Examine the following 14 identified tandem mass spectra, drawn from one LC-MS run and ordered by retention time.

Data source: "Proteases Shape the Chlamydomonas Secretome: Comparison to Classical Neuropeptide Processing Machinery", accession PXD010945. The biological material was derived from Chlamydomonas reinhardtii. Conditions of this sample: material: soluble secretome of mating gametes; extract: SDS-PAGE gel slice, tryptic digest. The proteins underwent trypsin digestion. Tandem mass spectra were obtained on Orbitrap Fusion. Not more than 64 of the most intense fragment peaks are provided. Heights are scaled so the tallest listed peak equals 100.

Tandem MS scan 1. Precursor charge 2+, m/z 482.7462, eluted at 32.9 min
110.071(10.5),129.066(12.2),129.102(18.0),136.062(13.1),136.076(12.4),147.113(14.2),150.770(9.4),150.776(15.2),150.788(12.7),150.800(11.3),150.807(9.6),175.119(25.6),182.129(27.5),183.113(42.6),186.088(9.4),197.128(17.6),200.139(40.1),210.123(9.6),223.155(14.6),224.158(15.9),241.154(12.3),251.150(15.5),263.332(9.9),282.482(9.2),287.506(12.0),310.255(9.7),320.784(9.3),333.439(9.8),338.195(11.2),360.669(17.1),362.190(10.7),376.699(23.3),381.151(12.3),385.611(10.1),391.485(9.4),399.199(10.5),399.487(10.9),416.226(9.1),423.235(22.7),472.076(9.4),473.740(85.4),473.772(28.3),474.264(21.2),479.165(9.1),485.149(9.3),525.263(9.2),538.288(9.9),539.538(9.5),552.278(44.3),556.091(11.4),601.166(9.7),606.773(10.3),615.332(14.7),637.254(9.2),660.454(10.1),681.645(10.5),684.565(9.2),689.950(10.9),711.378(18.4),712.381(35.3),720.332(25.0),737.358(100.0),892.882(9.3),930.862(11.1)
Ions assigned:
- y1, 175.119
- a2, 200.139
- b2-H2O, 210.123
- y6-NH3++, 360.669
- y3, 423.235
- parent-H2O++, 473.740
- y4, 552.278
- y6-NH3, 720.332
- y6, 737.358
Putative peptide: QVGQETFR
Probability: 95%
Residues the ladder does not order: Q1-V2, G3-Q4, T6-F7

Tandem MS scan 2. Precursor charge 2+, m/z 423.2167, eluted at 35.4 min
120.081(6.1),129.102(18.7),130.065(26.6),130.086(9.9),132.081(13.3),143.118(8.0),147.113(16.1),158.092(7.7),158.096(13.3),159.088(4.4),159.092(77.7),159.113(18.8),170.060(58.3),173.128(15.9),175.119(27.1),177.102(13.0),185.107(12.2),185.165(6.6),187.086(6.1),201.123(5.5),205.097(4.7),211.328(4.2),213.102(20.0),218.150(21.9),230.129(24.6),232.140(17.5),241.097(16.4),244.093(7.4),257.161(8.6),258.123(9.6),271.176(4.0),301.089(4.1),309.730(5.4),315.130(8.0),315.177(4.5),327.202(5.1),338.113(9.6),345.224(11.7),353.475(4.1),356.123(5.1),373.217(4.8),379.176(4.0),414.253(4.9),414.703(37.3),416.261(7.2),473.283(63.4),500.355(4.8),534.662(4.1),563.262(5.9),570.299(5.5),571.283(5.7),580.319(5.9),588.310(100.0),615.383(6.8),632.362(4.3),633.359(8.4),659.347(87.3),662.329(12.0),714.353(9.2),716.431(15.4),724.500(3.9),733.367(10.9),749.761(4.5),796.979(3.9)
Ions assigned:
- y1-NH3, 158.092
- imm W, 159.092
- y1, 175.119
- a2, 230.129
- int. ADG, 244.093
- y2-NH3, 257.161
- b2, 258.123
- int. ADGA, 315.130
- y3, 345.224
- parent-NH3++, 414.703
- y4, 416.261
- y5, 473.283
- y6-H2O, 570.299
- y6-NH3, 571.283
- y6, 588.310
- y7, 659.347
Putative peptide: WADGAAVR
Probability: 99%
Residues the ladder does not order: A6-V7

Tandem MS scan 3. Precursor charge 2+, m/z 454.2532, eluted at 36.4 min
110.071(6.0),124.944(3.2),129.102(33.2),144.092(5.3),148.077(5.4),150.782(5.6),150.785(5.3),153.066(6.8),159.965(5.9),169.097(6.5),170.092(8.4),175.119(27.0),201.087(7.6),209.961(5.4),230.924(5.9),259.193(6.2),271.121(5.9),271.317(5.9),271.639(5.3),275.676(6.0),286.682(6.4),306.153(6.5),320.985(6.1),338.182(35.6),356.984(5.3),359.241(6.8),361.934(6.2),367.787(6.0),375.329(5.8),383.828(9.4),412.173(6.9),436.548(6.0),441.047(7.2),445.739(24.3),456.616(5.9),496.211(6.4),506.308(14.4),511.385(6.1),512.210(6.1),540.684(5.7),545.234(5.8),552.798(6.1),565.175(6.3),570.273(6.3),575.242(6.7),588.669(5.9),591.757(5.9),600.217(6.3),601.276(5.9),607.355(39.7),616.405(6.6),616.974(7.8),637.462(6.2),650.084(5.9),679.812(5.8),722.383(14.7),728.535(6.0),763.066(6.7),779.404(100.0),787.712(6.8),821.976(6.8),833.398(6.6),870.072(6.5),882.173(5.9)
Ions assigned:
- b2-NH3, 169.097
- y1, 175.119
- y3, 359.241
- parent-NH3++, 445.739
- y4, 506.308
- y5, 607.355
- y6, 722.383
- y7, 779.404
Putative peptide: KGDTFLAR
Probability: 99%
Residues the ladder does not order: L6-A7

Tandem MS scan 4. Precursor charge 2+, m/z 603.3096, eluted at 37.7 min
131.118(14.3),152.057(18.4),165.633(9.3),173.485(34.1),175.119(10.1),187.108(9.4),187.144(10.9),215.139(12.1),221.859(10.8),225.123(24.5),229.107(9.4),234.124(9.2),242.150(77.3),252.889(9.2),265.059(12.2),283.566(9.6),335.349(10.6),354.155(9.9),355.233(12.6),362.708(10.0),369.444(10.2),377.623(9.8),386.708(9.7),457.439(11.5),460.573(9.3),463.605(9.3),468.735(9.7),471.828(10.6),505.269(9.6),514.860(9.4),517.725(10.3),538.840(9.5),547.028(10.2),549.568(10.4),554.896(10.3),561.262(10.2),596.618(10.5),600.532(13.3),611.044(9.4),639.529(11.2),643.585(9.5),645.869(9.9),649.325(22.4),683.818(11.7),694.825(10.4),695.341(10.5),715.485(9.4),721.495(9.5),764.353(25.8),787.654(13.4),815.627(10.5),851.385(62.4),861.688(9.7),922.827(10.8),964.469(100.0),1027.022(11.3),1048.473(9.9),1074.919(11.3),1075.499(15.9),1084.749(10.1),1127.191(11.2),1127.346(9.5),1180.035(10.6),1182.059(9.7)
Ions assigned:
- y1, 175.119
- b2-NH3, 225.123
- b2, 242.150
- b3, 355.233
- y4, 505.269
- y6, 649.325
- y7, 764.353
- y8, 851.385
- y9, 964.469
- y10-NH3, 1075.499
Putative peptide: LQLSDGSTQTR
Probability: 99%
Residues the ladder does not order: L1-Q2, G6-S7, T8-T10

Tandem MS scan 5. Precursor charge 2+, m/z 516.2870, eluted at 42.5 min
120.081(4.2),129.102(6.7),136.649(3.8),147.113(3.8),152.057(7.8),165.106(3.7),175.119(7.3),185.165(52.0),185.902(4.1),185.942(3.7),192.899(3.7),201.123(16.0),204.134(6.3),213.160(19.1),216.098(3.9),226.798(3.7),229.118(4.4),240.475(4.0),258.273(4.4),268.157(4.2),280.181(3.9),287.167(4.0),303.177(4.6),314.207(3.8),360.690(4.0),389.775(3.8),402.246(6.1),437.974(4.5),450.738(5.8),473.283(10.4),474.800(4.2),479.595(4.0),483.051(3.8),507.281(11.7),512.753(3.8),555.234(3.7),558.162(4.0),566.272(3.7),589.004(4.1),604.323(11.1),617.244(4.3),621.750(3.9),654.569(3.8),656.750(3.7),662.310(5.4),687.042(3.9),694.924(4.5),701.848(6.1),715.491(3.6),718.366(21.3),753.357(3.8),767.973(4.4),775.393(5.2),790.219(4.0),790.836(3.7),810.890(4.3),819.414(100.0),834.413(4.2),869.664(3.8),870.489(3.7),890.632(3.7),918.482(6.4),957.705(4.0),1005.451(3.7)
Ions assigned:
- y1, 175.119
- a2, 185.165
- int. VT, 201.123
- b2, 213.160
- int. TN, 216.098
- y2, 303.177
- b3, 314.207
- y3, 402.246
- y8-H2O++, 450.738
- y4, 473.283
- parent-H2O++, 507.281
- y5, 604.323
- y6, 718.366
- y7, 819.414
- y8, 918.482
Putative peptide: IVTNMAVQR
Probability: 99%
Residues the ladder does not order: none

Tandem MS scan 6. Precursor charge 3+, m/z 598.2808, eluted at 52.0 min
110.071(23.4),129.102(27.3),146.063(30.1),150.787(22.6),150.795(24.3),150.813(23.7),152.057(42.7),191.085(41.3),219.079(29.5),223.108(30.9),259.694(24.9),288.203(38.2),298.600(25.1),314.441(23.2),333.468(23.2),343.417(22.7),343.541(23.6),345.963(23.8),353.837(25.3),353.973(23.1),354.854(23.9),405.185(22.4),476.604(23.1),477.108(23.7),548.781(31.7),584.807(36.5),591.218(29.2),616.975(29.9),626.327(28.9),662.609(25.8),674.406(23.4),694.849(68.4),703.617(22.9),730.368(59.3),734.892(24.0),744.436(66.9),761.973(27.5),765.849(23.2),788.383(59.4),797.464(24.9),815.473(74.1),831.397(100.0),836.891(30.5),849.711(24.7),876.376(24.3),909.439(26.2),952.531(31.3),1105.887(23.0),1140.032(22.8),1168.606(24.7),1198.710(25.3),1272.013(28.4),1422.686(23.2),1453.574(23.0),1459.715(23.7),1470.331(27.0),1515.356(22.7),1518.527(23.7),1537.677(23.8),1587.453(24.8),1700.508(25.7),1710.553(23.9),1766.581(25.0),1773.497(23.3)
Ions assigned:
- imm H, 110.071
- a2, 191.085
- b2, 219.079
- y11++, 584.807
- y13++, 694.849
- y14++, 730.368
- y7, 744.436
- y8-H2O, 797.464
- y8, 815.473
- y16++, 831.397
- y9, 952.531
- y11, 1168.606
- y14, 1459.715
Putative peptide: MSDAGYSEHAALGTVQR
Probability: 99%
Residues the ladder does not order: G5-Y6, S7-E8, A11-R17

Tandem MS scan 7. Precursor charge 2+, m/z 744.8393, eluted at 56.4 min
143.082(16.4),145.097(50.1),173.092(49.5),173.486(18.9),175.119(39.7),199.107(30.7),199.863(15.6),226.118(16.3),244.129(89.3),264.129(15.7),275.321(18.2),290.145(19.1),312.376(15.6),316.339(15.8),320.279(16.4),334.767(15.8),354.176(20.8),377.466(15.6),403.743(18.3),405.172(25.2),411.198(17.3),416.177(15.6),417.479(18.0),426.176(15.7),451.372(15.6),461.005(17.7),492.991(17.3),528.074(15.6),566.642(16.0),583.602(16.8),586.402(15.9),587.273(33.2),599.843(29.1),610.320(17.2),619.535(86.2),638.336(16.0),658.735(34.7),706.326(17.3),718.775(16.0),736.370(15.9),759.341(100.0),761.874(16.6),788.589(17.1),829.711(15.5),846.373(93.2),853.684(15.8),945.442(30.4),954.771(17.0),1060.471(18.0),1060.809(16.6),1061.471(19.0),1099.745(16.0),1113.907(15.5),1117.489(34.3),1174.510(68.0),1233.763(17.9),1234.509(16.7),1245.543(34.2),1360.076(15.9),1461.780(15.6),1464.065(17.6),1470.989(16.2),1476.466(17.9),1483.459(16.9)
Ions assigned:
- int. AA, 143.082
- a2, 145.097
- b2, 173.092
- y1, 175.119
- b3-H2O, 226.118
- b3, 244.129
- y2, 290.145
- b5-H2O, 354.176
- y3, 405.172
- b6-H2O, 411.198
- y6, 759.341
- y7, 846.373
- y8, 945.442
- y9, 1060.471
- y9 M+1, 1061.471
- y10, 1117.489
- y11, 1174.510
- y12, 1245.543
Putative peptide: TAAAGGDVSPWADDR
Probability: 99%
Residues the ladder does not order: T1-A2, P10-A12

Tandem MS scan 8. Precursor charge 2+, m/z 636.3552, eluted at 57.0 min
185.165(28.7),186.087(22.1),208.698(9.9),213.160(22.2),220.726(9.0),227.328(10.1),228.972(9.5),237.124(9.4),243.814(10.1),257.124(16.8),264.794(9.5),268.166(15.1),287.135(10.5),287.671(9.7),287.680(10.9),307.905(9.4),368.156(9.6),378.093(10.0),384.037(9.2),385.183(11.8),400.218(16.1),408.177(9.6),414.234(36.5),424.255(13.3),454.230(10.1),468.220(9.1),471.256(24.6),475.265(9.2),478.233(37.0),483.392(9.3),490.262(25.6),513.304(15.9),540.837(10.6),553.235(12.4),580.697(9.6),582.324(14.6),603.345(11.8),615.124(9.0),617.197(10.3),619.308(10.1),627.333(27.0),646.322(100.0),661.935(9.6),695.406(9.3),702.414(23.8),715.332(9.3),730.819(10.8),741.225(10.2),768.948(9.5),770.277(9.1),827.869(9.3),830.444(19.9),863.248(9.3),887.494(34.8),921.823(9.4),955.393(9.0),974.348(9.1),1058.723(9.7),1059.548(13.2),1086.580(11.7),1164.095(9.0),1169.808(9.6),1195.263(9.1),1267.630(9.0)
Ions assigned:
- a2, 185.165
- b2, 213.160
- y4-CH4SO, 414.234
- b5-H2O, 424.255
- y4, 478.233
- b6, 513.304
- y6-CH4SO, 582.324
- y6, 646.322
- y7-CH4SO, 695.406
- y8, 830.444
- y11, 1059.548
Putative peptide: VLASAAIPAPM(ox)SK
Probability: 90%
Residues the ladder does not order: V1-L2, A3-A5, P8-A9, P10-K13
Likely co-fragmented peptide: QGAQGQVLSLDR (2+, m/z 636.34): b2 186.087, b3 257.124, b4 385.183, y4 490.262, y5 603.345, y6 702.414, y8 887.494

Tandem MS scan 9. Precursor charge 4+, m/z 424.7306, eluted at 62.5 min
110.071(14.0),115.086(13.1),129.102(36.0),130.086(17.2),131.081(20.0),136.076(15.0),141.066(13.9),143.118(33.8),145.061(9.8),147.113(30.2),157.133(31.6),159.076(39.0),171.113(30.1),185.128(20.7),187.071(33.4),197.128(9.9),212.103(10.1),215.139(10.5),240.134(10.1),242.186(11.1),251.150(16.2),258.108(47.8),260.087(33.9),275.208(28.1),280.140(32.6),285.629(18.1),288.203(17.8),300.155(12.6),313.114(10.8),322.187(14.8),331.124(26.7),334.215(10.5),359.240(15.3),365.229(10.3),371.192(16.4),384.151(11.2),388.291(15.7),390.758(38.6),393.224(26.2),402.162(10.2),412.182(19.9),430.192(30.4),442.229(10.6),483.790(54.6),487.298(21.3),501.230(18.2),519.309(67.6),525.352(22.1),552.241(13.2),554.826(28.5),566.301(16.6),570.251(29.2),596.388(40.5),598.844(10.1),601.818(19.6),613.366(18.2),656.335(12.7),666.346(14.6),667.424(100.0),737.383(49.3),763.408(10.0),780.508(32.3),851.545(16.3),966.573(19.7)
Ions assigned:
- imm H, 110.071
- y1-H2O, 129.102
- y1-NH3, 130.086
- int. AS-CO, 131.081
- int. AS-H2O, 141.066
- a2, 143.118
- int. SG, 145.061
- y1, 147.113
- int. AL-CO, 157.133
- int. AS, 159.076
- b2, 171.113
- int. AL, 185.128
- int. DA, 187.071
- b3-H2O, 240.134
- int. LK, 242.186
- int. HL, 251.150
- int. AAD, 258.108
- int. SGD, 260.087
- y2, 275.208
- int. AAH, 280.140
- int. DAL, 300.155
- int. AHL, 322.187
- int. ASGD, 331.124
- y6++, 334.215
- int. ADAL, 371.192
- y3, 388.291
- y7++, 390.758
- int. LAAH, 393.224
- b5-H2O, 412.182
- b5, 430.192
- y9++, 483.790
- b6, 501.230
- y10++, 519.309
- y4, 525.352
- y11++, 554.826
- b7-H2O, 570.251
- y5, 596.388
- y6, 667.424
- y16++, 763.408
- y7, 780.508
- y8, 851.545
- y9, 966.573
Putative peptide: VASGDASAADALAAHLKK
Probability: 99%
Residues the ladder does not order: V1-A2, S3-D5

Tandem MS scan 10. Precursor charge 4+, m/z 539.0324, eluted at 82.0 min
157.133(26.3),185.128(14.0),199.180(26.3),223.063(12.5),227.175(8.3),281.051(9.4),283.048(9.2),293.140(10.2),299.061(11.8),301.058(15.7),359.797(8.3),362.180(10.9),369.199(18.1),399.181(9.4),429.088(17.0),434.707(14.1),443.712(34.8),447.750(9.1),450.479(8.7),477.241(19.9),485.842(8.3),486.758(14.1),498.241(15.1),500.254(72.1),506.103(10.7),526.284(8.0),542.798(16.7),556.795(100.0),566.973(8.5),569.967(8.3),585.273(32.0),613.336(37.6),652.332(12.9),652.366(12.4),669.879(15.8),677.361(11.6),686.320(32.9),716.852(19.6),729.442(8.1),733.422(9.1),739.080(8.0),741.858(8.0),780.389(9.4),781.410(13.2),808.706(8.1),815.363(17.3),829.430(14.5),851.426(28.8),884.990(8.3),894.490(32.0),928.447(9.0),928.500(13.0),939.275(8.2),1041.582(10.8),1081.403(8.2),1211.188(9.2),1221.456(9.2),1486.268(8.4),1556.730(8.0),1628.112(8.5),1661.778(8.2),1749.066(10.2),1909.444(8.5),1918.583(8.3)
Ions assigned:
- int. LL-CO, 199.180
- int. LL, 227.175
- y5++, 293.140
- b7++, 362.180
- y3, 369.199
- y7-H2O++, 399.181
- b8-H2O++, 434.707
- b8++, 443.712
- y4, 498.241
- b9++, 500.254
- b10++, 556.795
- y5, 585.273
- b11++, 613.336
- b12++, 669.879
- y6, 686.320
- y7, 815.363
- y8, 928.447
Putative peptide: VRGDAHSYLLILETSEGHR
Probability: 99%
Residues the ladder does not order: V1-S7, G17-R19

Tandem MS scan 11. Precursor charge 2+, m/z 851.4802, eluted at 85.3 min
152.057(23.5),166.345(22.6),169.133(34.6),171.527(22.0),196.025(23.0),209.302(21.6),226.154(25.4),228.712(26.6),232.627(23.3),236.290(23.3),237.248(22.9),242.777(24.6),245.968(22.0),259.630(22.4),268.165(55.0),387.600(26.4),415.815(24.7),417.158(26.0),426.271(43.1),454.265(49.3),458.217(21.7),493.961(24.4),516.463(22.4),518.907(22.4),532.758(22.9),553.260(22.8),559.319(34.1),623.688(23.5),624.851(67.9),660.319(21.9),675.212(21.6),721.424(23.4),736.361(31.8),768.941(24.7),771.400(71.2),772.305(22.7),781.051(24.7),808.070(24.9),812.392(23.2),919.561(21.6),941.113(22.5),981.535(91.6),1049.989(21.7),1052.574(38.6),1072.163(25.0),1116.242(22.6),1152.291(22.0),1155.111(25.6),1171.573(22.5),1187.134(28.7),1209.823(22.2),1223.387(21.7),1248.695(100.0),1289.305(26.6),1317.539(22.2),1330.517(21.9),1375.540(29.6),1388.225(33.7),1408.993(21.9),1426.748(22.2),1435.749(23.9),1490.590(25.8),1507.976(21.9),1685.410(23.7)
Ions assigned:
- int. LGP, 268.165
- a5, 426.271
- b5, 454.265
- y6, 559.319
- y13++, 624.851
- b8, 721.424
- y8, 771.400
- y10, 981.535
- y11, 1052.574
- y13, 1248.695
Putative peptide: SLGPVPVAPIPDGGQAVK
Probability: 90%
Residues the ladder does not order: S1-V5, P6-V7, P9-I10, P11-D12, G13-K18

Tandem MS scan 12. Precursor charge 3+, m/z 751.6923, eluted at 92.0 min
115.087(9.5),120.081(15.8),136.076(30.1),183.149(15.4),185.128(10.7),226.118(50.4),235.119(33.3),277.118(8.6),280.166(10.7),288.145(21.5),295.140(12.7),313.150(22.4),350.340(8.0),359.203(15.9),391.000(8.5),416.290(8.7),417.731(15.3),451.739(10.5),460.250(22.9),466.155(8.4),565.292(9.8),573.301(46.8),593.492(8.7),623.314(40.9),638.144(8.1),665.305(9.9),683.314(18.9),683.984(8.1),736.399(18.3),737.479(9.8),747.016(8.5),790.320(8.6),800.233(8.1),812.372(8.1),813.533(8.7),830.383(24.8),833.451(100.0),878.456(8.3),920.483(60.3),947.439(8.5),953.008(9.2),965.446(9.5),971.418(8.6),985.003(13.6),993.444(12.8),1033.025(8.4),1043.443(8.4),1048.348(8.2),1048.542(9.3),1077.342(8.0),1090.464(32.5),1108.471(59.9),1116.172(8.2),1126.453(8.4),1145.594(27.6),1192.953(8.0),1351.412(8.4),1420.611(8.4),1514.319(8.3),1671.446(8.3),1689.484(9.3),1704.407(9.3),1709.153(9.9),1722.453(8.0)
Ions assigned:
- imm F, 120.081
- imm Y, 136.076
- int. PQ, 226.118
- b2, 235.119
- int. FE, 277.118
- b3-H2O, 288.145
- int. PQS-H2O, 295.140
- int. PQS, 313.150
- y3, 359.203
- y8-H2O++, 451.739
- y4, 460.250
- y10++, 573.301
- y5, 623.314
- b6-H2O, 665.305
- b6, 683.314
- y6, 736.399
- b7-H2O, 812.372
- b7, 830.383
- y7, 833.451
- y8, 920.483
- y16-H2O++, 965.446
- b8, 993.444
- y9, 1048.542
- b9-H2O, 1090.464
- b9, 1108.471
- y10, 1145.594
- b12, 1420.611
Putative peptide: HPATFEFYDPQSPIYTSPR
Probability: 99%
Residues the ladder does not order: H1-P2, A3-E6, S17-R19

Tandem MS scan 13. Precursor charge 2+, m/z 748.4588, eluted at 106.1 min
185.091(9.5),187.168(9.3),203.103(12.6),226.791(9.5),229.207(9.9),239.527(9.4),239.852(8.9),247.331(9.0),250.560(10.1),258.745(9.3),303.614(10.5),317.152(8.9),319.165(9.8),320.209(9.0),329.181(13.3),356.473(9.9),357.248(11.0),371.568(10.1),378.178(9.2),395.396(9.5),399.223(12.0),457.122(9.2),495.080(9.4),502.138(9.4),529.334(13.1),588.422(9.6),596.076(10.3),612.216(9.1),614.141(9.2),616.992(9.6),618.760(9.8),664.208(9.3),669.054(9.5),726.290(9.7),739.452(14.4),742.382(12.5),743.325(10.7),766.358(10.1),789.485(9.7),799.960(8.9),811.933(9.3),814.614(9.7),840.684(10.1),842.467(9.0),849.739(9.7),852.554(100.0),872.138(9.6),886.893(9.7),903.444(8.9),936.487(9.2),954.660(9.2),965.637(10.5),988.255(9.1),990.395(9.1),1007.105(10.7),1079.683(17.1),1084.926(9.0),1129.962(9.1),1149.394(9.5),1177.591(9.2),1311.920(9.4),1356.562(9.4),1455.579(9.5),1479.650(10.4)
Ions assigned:
- b2-H2O, 185.091
- b2, 203.103
- int. LTN, 329.181
- y3, 357.248
- b4-H2O, 399.223
- y5, 529.334
- parent-H2O++, 739.452
- y8, 852.554
- y9, 965.637
- y10, 1079.683
Putative peptide: TTLTNLPLITAPIK
Probability: 90%
Residues the ladder does not order: L3-T4, P7-I9, T10-A11, P12-K14

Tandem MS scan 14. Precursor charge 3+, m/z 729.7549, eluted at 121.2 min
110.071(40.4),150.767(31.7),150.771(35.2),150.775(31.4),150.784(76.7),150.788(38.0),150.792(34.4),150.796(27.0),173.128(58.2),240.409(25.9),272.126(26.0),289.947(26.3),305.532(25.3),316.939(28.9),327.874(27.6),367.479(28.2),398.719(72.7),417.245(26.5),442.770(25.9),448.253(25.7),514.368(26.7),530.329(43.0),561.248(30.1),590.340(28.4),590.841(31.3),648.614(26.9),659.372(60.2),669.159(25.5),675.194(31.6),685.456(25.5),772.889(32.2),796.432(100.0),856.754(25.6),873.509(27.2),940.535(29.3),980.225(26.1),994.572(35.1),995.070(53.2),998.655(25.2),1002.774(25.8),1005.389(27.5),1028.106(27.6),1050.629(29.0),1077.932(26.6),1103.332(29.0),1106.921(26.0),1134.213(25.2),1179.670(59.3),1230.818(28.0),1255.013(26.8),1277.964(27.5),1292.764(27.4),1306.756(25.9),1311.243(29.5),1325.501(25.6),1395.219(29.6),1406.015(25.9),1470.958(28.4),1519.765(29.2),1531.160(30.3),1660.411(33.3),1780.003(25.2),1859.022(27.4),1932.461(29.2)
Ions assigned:
- imm H, 110.071
- a2, 173.128
- y6++, 398.719
- y3, 417.245
- y7++, 448.253
- y4, 530.329
- b10++, 590.340
- b10++ M+1, 590.841
- y5, 659.372
- y6, 796.432
- b9, 1050.629
- b10, 1179.670
- b11, 1292.764
Putative peptide: SLLERPQLLEIVHELIER
Probability: 90%
Residues the ladder does not order: S1-L9, I16-R18